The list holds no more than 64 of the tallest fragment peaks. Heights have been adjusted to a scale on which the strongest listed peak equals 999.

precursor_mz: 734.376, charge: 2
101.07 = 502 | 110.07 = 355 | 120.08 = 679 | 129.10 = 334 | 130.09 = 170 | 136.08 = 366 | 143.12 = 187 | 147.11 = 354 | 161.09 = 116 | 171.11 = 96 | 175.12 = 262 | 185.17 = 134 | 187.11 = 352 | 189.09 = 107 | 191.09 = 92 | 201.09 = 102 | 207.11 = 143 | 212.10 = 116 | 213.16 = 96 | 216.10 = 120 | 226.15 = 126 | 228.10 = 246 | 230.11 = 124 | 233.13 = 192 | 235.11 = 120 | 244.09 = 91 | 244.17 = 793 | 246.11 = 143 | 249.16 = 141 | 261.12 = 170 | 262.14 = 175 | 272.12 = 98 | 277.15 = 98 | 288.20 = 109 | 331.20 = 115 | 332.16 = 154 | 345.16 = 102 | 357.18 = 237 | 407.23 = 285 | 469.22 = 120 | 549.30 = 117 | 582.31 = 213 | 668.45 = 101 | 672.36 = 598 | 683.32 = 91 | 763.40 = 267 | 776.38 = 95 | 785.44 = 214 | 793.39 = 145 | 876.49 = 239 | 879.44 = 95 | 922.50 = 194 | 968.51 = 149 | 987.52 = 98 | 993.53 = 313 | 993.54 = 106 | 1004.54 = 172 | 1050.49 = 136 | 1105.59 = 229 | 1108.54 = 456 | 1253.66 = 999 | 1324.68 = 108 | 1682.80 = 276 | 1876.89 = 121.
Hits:
1) DVPYAHLPEALDK - 98%
Modifications: none | Chemical formula: C67H102N16O21 | Monoisotopic mass: 1466.7405 Da | Cleavages seen: 7 of 12 | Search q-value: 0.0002 | Source protein: Galactokinase (galK, A0ABY3ZA23) | Residues: 259-271 | Observed mass: 1466.737 Da
Assignments:
ion	m/z
y1+	147.11
y2+	262.14
y6+	672.36
y7+	785.44
y8+	922.50
y9+	993.54
y11+	1253.66
b6+	683.32
y1-H2O+	129.10
y1-NH3+	130.09
a2+	187.11
internal PYA	332.16
internal PYAH	469.22
internal PYAHL	582.31
H immonium	110.07
Y immonium	136.08
Apparently also in the isolation window: FSQTQIDQLYPK [z=2] - b2+ 235.11, y2+ 244.17, y3+ 407.23, y6+ 763.40, y7+ 876.49, y8+ 1004.54, y9+ 1105.59

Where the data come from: Source species: Streptomyces rimosus subsp. rimosus. Recorded for this sample: material: cells. Digest: trypsin. Acquisition instrument: Q Exactive HF. Fragments with a clear isotope pattern were recalculated as singly charged ions.